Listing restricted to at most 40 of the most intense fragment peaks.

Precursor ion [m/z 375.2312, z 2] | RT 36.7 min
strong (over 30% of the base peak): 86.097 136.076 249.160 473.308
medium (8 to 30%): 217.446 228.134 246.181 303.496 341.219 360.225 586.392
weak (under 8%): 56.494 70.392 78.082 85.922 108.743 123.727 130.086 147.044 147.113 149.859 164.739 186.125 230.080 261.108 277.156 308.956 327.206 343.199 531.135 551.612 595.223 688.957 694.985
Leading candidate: IYAVGVK
P(correct): 65%
Alternatives: none of these - 35%
Precursor neutral mass: 748.448 Da
Interpreted peaks: 136.076 -> imm Y | 249.160 -> a2 | 473.308 -> y5 | 86.097 -> imm L/I | 228.134 -> internal AVG | 246.181 -> y2 | 147.113 -> y1 | 277.156 -> b2 | 327.206 -> internal AVGV | 130.086 -> y1-NH3

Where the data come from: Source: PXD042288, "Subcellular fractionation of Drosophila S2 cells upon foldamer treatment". The sample originates from Drosophila melanogaster. enzyme=trypsin. Which instrument and fragmentation? Q Exactive HF and HCD.